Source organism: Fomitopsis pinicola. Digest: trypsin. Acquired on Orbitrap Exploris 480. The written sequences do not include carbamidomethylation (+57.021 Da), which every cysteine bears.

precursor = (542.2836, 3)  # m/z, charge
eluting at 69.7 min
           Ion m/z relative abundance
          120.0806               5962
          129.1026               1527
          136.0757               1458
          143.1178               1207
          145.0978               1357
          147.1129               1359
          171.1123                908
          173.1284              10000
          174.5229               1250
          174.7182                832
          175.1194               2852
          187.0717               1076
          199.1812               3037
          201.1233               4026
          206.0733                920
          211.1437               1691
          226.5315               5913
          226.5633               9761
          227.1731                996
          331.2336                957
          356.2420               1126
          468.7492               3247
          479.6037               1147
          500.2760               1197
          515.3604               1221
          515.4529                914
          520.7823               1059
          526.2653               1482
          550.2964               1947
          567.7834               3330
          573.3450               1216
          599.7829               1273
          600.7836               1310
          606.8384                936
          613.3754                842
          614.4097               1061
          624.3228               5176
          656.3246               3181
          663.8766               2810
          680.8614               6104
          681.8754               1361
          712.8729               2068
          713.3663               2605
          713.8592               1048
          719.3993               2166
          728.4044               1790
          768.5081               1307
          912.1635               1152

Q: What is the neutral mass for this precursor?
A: 1623.829 Da = 3 × (m/z − 1.00728).

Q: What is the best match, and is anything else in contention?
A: SLLLM(ox)DTFDEIRR - 0.99

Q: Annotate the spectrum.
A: 120.0806 immonium F | 173.1284 a2 | 175.1194 y1 | 201.1233 b2 | 468.7492 y7++ | 526.2653 y8++ | 567.7834 y9-CH4SO++ | 573.3450 y4 | 599.7829 y9++ | 624.3228 y10-CH4SO++ | 656.3246 y10++ | 712.8729 y11++

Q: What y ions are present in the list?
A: y1, y4, y7, y8, y9, y10 and y11.

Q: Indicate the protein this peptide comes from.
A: D-xylose 1-dehydrogenase (NADP(+), D-xylono-1,5-lactone-forming) (DAEQUDRAFT_731198, A0A165MG21, Daedalea quercina), residues 345 to 357; number of other genes with the same peptide: 1.

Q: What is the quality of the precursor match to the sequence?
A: A theoretical m/z of 542.2836 puts the error at 0.0 ppm.

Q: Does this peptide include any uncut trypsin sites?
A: Uncut after R12; total 1.